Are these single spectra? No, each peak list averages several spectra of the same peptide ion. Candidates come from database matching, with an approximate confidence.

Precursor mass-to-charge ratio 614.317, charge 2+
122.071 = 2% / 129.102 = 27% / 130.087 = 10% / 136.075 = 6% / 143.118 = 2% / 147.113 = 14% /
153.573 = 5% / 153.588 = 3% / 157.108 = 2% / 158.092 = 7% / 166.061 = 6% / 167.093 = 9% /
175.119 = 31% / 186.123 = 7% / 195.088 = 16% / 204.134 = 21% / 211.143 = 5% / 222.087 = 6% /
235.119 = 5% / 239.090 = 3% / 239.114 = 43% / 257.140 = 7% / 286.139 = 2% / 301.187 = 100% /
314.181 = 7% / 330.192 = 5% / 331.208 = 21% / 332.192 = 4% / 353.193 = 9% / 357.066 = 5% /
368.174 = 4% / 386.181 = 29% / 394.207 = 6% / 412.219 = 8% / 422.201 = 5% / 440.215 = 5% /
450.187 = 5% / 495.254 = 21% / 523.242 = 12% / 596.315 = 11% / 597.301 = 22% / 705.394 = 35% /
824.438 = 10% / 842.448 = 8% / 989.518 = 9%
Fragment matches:
- y1 +K, 147.113
- y2 +G, 204.134
- y3 +Q, 332.192
- y4 +Y, 495.254
- y6 +PI, 705.394
- y7 +H, 842.448
- y8 +F, 989.518
- b2 +TH, 239.114
- b3 +F, 386.181
- b4 +H, 523.242
- y1-18, 129.102
- y1-17, 130.087
- y2-18, 186.123
- y3-18, 314.181
- b3-18, 368.174
- imm Y, 136.075
Likeliest peptide: THFHPIYQGK
Certainty: very strong
Modified residues: none
Elemental formula: C58H82N16O14
Protein match: Constitutive lysine decarboxylase (ldcC, P52095)
Protein positions: 337-346
Taxon: Escherichia coli
Order not fixed by the main ion series: T1-H2, P5-I6

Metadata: organism=Escherichia coli. Fragmentation by HCD.